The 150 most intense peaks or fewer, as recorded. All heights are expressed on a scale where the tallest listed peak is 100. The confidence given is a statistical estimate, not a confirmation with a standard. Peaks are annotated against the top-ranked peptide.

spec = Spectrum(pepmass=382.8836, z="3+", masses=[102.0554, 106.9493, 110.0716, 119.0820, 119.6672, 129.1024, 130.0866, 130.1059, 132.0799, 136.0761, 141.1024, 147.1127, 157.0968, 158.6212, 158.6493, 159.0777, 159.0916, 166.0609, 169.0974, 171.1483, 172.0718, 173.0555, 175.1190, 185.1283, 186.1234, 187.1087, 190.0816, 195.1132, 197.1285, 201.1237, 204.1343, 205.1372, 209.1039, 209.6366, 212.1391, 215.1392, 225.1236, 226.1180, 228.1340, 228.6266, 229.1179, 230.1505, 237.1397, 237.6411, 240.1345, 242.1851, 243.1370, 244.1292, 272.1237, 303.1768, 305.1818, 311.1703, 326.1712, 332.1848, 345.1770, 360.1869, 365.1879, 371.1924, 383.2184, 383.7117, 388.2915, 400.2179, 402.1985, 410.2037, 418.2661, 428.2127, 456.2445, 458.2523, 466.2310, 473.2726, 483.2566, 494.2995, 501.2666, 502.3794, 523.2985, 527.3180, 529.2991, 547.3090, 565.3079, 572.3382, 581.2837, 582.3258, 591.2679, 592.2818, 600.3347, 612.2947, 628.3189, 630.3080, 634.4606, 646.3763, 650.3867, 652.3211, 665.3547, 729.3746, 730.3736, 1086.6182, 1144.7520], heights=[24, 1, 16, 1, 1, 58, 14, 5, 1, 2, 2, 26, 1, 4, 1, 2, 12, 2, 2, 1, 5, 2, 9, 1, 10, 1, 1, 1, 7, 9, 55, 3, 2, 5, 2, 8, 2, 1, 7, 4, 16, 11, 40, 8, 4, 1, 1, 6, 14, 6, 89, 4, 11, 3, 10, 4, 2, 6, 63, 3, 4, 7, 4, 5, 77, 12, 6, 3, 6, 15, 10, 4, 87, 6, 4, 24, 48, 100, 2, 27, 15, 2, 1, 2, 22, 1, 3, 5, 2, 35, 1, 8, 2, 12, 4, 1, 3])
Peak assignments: 147.1127 [y1 +K] | 204.1343 [y2 +G] | 305.1818 [y3 +T] | 418.2661 [y4 +I] | 209.6366 [y4^2] | 547.3090 [y5 +E] | 646.3763 [y6 +V] | 523.2985 [y10^2] | 230.1505 [b2 +TK] | 345.1770 [b3 +D] | 402.1985 [b4 +G] | 501.2666 [b5 +V] | 600.3347 [b6 +V] | 729.3746 [b7 +E] | 129.1024 [y1-H2O] | 130.0866 [y1-NH3] | 186.1234 [y2-H2O] | 187.1087 [y2-NH3] | 201.1237 [y4-NH3^2] | 529.2991 [y5-H2O] | 212.1391 [b2-H2O] | 483.2566 [b5-H2O] | 582.3258 [b6-H2O] | 473.2726 [a5] | 572.3382 [a6] | 157.0968 [int. GV] | 159.0777 [int. TG] | 173.0555 [int. DG] | 197.1285 [int. IT-H2O] | 215.1392 [int. IT] | 229.1179 [int. VE] | 244.1292 [int. KD] | 272.1237 [int. DGV] | 371.1924 [int. DGVV] | 400.2179 [int. KDGV] | 102.0554 [Imm-E] | 130.1059 [y1-H2O iso1] | 205.1372 [y2 iso1] | 730.3736 [b7 iso1]
Best hit: TKDGVVEITGK
Assignment confidence: high
Mods: none
Explained intensity: 71%
Cleavages seen: 10 of 10
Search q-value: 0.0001
Species: Homo sapiens
Neutral mass: 1145.629 Da
Order not fixed by the main ion series: none

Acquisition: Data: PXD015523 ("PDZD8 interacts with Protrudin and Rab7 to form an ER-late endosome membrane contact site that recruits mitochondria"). Taxonomy: Homo sapiens. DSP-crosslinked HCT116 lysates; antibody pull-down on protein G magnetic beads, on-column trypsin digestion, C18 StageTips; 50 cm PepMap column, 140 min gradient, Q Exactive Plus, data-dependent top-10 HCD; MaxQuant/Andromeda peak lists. Conditions of this sample: strain: HCT116; material: cells; treatment: DSP crosslinking; extract: immunoprecipitation, on-bead tryptic digest. Peptides were produced with trypsin as the protease. Tandem mass spectra were obtained on Q Exactive Plus. Processing: isotope clusters collapsed and converted to charge 1; other peaks left as measured.